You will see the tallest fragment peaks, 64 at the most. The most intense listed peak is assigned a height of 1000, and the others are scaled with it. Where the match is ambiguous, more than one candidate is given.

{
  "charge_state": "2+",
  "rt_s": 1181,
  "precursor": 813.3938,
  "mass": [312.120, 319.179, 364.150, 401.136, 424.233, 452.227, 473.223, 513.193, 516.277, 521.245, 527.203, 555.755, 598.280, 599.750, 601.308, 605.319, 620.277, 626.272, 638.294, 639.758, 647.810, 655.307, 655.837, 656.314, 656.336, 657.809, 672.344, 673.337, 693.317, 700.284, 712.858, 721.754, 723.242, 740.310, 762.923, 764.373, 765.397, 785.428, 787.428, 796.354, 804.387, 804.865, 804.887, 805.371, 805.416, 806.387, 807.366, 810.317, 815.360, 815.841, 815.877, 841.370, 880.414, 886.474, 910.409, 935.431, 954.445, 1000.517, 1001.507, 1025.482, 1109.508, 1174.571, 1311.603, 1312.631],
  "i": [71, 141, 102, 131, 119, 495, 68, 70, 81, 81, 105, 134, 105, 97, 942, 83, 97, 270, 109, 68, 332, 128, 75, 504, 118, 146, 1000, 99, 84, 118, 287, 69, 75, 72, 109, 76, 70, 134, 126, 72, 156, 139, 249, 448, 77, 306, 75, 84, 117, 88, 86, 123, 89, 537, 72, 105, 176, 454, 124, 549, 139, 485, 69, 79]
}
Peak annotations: y3 +GSR at 319.179, y6 +PNA at 601.308, y7 +A at 672.344, y8 +I at 785.428, y9 +T at 886.474, y10 +N at 1000.517, y11 +C[+71.0371] at 1174.571, y12 +H at 1311.603, y12++ at 656.314, y13++ +I at 712.858, b4 at 452.227, b5 +C[+71.0371] at 626.272, b6 +N at 740.310, b7 +T at 841.370, b8 +I at 954.445, b9 +A at 1025.482, y7-NH3 at 655.307, y12-NH3++ at 647.810, a4 at 424.233, a5 at 598.280, p-H2O++ at 804.387, p-NH3++ at 804.887, internal-HC[+71.0371]NT at 527.203
Putative peptide: SNIHC[+71.0371]NTIAPNAGSR - secure, 99%
Modified residues: propionamide on C5
Backbone bonds with an ion: 9 of 14
From protein: Peroxisomal multifunctional enzyme type 2 (HSD17B4, P51659)
Position in protein: 185-199
Neutral mass: 1624.773 Da
Residues whose order the peaks leave open: S1-N2, P10-A12, G13-R15

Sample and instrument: The sample comes from Homo sapiens. Experimental condition: material: cerebral cortex; clinical group: Alzheimer disease; extract: sarkosyl-insoluble fraction. Protein cleavage by trypsin. Instrument used: timsTOF Pro.